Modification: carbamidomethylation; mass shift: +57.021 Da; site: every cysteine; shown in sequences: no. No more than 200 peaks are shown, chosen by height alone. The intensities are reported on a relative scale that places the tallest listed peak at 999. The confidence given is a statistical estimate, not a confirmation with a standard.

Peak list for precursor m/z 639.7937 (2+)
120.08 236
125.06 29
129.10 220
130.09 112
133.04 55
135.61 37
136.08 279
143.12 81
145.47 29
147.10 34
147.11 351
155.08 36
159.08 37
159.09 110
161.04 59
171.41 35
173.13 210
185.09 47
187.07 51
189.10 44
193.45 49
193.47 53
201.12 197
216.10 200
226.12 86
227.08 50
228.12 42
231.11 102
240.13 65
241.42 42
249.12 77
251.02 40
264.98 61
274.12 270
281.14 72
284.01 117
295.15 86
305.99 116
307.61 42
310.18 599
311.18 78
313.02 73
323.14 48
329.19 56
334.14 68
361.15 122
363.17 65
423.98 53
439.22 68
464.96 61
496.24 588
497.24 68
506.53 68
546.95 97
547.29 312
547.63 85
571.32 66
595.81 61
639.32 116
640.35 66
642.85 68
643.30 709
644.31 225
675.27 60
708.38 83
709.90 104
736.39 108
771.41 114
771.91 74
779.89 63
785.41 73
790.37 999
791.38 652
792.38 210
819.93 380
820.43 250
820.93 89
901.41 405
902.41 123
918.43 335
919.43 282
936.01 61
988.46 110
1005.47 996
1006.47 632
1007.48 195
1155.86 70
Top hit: CLSQFFGEYK
Conf.: 99%
Competing matches: n/a
Modified residues: only the fixed ones | Formula: C59H83N13O17S | Monoisotopic mass: 1277.5751 Da | Explained intensity: 68% | Cleavages seen: 8 of 9 | Organism: Homo sapiens | Stretches of unproven order: C1-L2
Peak labels:
120.08,imm(F)
129.10,y1-H2O
130.09,y1-NH3
133.04,a1
136.08,imm(Y)
147.11,y1
159.08,internal GE-CO
173.13,internal LS-CO
187.07,internal GE
201.12,internal LS
216.10,internal SQ
274.12,b2
295.15,internal FF
310.18,y2
311.18,y2 M+1
361.15,b3
363.17,internal SQF
439.22,y3
496.24,y4
497.24,y4 M+1
643.30,y5
644.31,y5 M+1
790.37,y6
791.38,y6 M+1
792.38,y6 M+2
901.41,y7-NH3
902.41,y7-NH3 M+1
918.43,y7
919.43,y7 M+1
1005.47,y8
1006.47,y8 M+1
1007.48,y8 M+2

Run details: Sample origin: Homo sapiens. Fragmentation mode: HCD.